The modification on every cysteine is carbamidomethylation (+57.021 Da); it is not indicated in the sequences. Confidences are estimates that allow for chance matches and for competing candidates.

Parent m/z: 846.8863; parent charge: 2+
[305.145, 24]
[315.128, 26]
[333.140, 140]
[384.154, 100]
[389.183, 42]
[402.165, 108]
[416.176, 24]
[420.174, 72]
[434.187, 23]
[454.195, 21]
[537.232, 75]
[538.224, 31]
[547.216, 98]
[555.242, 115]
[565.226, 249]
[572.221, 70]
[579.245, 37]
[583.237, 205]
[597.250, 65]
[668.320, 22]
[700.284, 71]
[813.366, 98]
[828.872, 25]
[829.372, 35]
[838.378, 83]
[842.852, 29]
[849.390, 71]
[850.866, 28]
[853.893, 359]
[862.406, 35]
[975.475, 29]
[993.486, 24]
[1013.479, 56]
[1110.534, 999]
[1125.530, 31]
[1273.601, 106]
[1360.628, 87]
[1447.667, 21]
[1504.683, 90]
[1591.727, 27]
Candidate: no peptide assigned
Observed mass: 1691.758 Da

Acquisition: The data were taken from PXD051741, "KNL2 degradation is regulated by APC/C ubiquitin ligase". The sample was taken from Arabidopsis thaliana. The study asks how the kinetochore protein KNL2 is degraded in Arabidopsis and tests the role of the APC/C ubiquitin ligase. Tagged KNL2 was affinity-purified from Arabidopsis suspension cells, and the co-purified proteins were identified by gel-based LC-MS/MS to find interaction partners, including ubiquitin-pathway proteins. The sample: extract: IgG bead affinity purification, in-gel tryptic digest. Protein cleavage by trypsin. The mass spectrometer used for acquisition was maXis.